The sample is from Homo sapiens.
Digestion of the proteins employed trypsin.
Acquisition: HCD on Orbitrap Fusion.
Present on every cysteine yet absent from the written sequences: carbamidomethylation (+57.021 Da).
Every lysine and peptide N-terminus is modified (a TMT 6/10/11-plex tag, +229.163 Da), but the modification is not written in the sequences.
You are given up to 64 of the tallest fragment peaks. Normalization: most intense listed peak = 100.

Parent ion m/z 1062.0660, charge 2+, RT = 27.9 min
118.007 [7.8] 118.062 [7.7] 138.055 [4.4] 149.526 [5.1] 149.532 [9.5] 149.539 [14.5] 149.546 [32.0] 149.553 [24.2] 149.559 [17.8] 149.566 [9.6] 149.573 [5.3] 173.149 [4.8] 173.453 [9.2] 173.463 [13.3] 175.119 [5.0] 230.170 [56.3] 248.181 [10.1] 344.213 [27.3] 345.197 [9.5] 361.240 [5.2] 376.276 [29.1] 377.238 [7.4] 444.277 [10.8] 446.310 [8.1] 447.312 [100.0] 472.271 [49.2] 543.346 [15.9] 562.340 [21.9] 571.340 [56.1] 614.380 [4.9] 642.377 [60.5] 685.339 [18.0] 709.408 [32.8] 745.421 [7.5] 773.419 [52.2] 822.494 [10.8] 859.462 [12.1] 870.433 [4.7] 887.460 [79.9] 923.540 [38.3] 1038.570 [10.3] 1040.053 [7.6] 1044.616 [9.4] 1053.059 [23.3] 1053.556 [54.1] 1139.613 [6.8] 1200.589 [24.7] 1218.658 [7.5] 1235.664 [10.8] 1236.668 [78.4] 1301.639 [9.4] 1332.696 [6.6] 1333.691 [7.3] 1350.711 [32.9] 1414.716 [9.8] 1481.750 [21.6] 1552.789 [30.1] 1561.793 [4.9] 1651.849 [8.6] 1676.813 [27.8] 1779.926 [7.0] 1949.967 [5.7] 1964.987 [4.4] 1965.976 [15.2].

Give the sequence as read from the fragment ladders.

Neutral mass 2122.117 Da (precursor m/z 1062.0660, 2+).

The y series goes from the C-terminus, and its starting value is water plus a proton (19.018):
y1 376.276: +357.258 = K(+229.16)
y2 447.312: +71.036 = A
y3 562.340: +115.028 = D
y4 709.408: +147.068 = F
y5 822.494: +113.086 = L/I
y6 923.540: +101.046 = T
y7 1038.570: +115.030 = a gap consistent with D
y8 1139.613: +101.043 = T
y9 1236.668: +97.055 = P
y10 1350.711: +114.043 = N
y11 1481.750: +131.039 = M
y12 1552.789: +71.039 = A
y13 1651.849: +99.060 = V
y14 1779.926: +128.077 = Q
From: last y ion; to: whole peptide (MH+); difference: 343.20 = N with the terminal +229.16

Starting from a proton (1.007), the b series reads from the N-terminus:
b1 344.213: +343.206 = N with the terminal +229.16
b2 472.271: +128.058 = Q
b3 571.340: +99.069 = V
b4 642.377: +71.037 = A
b5 773.419: +131.042 = M
b6 887.460: +114.041 = N
b 1200.589: +313.129 = a stretch that the mass alone does not identify
b 1301.639: +101.050 = T
b 1414.716: +113.077 = L/I
b 1561.793: +147.077 = F
b 1676.813: +115.020 = D
MH+ - H2O - last b ion: 428.30 = a gap consistent with A + K(+229.16)

Sequence with mass gaps: NQVAMNPT{115.030}TLFDAK. I and L are not distinguished.

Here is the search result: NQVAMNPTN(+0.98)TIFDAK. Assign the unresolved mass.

Gap 115.030 -> N(+0.98) (115.027)
Whole peptide: calculated 2122.113 Da, measured 2122.117.

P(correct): 99%
Interpreted peaks: whole tag (230.170), b1 (344.213), y1 (376.276), a2 (444.277), y2 (447.312), b2 (472.271), a3 (543.346), y3 (562.340), b3 (571.340), a4 (614.380), b4 (642.377), y4 (709.408), a5 (745.421), b5 (773.419), y5 (822.494), a6 (859.462), b6-17 (870.433), b6 (887.460), y6 (923.540), y7 (1038.570), parent-18^2+ (1053.059), parent-17^2+ (1053.556), y8 (1139.613), b9 (1200.589), y9-18 (1218.658), y9 (1236.668), b10 (1301.639), y10-18 (1332.696), y10-17 (1333.691), y10 (1350.711), b11 (1414.716), y11 (1481.750), y12 (1552.789), b12 (1561.793), y13 (1651.849), b13 (1676.813), y14 (1779.926)